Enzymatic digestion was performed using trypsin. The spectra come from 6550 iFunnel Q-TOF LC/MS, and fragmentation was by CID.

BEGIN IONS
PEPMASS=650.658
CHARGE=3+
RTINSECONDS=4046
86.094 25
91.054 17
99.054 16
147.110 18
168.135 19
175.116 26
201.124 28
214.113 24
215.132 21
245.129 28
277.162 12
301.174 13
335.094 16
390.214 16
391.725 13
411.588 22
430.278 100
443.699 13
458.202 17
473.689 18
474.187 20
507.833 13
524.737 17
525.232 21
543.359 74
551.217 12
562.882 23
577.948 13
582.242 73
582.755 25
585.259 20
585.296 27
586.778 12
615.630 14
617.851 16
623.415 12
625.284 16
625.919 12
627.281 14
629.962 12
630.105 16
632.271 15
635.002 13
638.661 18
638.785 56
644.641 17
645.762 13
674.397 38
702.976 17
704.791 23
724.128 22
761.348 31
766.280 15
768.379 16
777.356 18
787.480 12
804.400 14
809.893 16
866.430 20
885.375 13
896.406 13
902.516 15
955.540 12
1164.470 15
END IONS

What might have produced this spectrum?
FAHRDEEYDLMLGVVR
Est. probability: 99%

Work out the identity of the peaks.
immonium L/I: 86.09
y(1): 175.12
y(4): 430.28
b(8)++: 524.74
y(5): 543.36
b(9)++: 582.24
b(10)++: 638.79
parent-H2O+++: 644.64
y(6): 674.40
y(7): 787.48
y(14)++: 866.43
b(7): 885.38
y(8): 902.52

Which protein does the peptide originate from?
Gamma carbonic anhydrase 1 (L484_026755, W9SCY1, Morus notabilis), residues 235 to 250.